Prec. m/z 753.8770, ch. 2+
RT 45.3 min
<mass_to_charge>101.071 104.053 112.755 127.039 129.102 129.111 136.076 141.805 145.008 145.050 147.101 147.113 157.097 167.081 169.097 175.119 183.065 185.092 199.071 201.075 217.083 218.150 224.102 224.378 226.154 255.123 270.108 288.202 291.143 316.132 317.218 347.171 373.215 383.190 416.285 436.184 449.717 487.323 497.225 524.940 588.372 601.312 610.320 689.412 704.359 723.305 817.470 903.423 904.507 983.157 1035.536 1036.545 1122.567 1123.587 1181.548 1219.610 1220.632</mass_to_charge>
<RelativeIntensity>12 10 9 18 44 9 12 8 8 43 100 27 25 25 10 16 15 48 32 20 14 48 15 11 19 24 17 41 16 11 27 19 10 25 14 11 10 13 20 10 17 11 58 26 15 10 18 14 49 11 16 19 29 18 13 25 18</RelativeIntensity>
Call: ESAPSMSQTTAVVAK
Probability correct: 99%
Elemental formula: C62H107N17O24S
Theoretical neutral mass: 1505.7396 Da
Error: -0.1 ppm
Share of listed intensity explained: 41%
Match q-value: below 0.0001
From protein: MIR domain-containing protein (CHLRE_16g665450v5, A0A2K3CTW4)
Residues: 1880-1894
Organism: Chlamydomonas reinhardtii
Observed mass: 1505.739 Da
Order taken from the database: E1-S2
Marked peaks: y12++ 610.320, y9+ 904.507, y2+ 218.150, y1-H2O+ 129.102, b2-H2O+ 199.071, y11+ 1122.567, y3+ 317.218, y1+ 147.113, y7+ 689.412, y10+ 13C 1036.545, y8+ 817.470, b3-H2O+ 270.108, y6+ 588.372, y10+ 1035.536, b2+ 217.083, y4+ 416.285, y5+ 487.323, immonium Q 101.071, y12-H2O++ 601.312, PSM internal 316.132, immonium M 104.053

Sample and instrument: The analysed material came from Chlamydomonas reinhardtii. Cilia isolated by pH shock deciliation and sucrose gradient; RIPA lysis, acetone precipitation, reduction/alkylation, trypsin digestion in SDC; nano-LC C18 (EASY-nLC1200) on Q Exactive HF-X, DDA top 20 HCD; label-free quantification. The sample: strain: 21gr (CC-1690, mt+); genotype: wild type; material: cilia. The peptides result from digestion with trypsin. The experiment used HCD for fragmentation.